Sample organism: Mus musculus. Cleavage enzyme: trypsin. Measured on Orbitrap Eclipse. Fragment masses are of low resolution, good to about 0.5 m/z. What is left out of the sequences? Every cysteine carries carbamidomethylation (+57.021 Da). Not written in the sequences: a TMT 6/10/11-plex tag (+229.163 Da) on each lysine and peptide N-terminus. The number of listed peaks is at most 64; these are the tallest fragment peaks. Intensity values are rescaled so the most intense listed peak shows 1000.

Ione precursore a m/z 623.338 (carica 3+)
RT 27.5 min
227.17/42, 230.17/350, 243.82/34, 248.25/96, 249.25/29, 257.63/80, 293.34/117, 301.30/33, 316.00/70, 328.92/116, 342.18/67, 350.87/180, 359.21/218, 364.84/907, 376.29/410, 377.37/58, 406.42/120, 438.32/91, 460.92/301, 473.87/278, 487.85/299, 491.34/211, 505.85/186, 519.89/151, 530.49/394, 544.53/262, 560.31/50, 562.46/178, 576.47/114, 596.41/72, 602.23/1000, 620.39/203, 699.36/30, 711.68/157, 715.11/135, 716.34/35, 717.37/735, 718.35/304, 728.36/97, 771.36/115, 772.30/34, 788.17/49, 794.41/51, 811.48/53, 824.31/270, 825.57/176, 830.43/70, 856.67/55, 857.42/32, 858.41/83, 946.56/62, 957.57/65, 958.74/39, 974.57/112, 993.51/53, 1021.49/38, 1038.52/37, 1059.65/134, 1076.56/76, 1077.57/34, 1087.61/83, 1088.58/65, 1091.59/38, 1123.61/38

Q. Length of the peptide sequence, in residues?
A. 11 amino acid residues.

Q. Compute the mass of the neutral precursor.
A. 1866.992 Da, obtained as 3 × (m/z − 1.00728).

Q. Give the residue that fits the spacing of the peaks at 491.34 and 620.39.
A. For a gap of 129.05, the match is glutamate (E), with residue mass 129.04.

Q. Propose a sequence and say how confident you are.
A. QRVDM(ox)YLPEDK
Match confidence: 0.99

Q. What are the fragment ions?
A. 257.63 b2++; 359.21 y4++ or y1-NH3; 364.84 b4++; 376.29 y1; 377.37 y1 isotope; 438.32 b5++; 491.34 y2; 519.89 b6++; 576.47 b7++; 596.41 b3-NH3; 620.39 y3; 699.36 y4-H2O; 717.37 y4; 718.35 y4 isotope; 728.36 b4; 830.43 y5; 857.42 b5-H2O; 993.51 y6; 1021.49 b6-NH3; 1038.52 b6